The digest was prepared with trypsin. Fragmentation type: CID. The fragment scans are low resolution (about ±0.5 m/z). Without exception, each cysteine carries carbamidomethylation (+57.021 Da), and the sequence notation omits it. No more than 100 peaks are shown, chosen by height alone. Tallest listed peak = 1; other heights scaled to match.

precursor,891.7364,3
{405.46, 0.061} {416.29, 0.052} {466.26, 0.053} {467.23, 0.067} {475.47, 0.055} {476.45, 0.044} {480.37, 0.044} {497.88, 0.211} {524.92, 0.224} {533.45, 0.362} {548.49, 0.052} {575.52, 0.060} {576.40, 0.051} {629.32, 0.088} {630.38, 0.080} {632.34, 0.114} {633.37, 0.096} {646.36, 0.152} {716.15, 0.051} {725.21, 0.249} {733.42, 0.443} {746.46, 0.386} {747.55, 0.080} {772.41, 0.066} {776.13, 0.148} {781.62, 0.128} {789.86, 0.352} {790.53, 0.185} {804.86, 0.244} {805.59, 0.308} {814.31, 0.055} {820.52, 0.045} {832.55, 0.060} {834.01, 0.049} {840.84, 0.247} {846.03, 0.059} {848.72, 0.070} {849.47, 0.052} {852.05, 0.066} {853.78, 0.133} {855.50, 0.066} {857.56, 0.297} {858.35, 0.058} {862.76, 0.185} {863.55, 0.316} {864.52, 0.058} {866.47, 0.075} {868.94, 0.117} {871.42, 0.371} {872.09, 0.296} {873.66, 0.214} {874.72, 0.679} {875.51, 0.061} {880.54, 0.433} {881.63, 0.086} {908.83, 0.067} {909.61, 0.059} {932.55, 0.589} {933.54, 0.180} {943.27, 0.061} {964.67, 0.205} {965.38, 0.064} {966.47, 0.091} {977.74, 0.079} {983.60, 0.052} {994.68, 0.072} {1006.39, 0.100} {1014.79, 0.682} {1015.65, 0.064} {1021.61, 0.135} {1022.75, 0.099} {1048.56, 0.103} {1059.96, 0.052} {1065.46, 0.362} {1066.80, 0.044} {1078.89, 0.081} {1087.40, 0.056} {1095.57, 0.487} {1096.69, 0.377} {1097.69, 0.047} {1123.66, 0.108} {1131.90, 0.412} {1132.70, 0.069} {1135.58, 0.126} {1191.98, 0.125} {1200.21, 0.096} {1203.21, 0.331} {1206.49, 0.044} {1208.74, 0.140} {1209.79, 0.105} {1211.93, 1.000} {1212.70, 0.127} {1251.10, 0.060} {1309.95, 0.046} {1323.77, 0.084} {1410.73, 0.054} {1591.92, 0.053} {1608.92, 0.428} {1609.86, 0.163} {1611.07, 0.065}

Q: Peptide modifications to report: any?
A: Modifications to report: none.

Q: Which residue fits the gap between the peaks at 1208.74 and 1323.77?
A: Difference 115.03, in line with aspartate (D) (residue mass 115.03).

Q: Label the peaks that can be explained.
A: 746.46 = y(6)+, 932.55 = y(7)+ +W, 1095.57 = y(8)+ +Y, 548.49 = y(8)++, 1208.74 = y(9)+ +I, 1323.77 = y(10)+ +D, 1410.73 = y(11)+ +S, 1608.92 = y(13)+ +PT, 804.86 = y(13)++, 840.84 = y(14)++ +A, 1014.79 = y(17)++ +PNH, 1131.90 = y(19)++ +AY, 1211.93 = y(20)++ +C, 853.78 = y(21)+++ +H, 646.36 = b(5)+, 857.56 = b(7)+ +PN, 497.88 = b(8)++ +H, 1065.46 = b(9)+ +A, 533.45 = b(9)++, 733.42 = b(13)++, 789.86 = b(14)++ +I, 871.42 = b(15)++ +Y, 964.67 = b(16)++ +W, 1021.61 = b(17)++ +N, 1078.89 = b(18)++ +N, 466.26 = b(4)-NH3+, 629.32 = b(5)-NH3+, 1048.56 = b(9)-NH3+, 632.34 = y(5)+ or b(11)++, 747.55 = y(6)+ iso1, 933.54 = y(7)+ iso1, 1096.69 = y(8)+ iso1, 1209.79 = y(9)+ iso1, 1609.86 = y(13)+ iso1

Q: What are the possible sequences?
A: NHCAYPNHAPTSDIYWNNIETR (0.99)

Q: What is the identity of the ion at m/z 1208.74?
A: The peak at m/z 1208.74 is the ion y(9)+, which here means the last 9 residues (IYWNNIETR), charge 1+.

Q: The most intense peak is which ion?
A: The m/z 1211.93 peak is y(20)++, meaning the last 20 residues (CAYPNHAPTSDIYWNNIETR), charge 2+.

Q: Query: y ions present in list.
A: y6, y7, y8, y9, y10, y11, y13, y14, y17, y19, y20 and y21.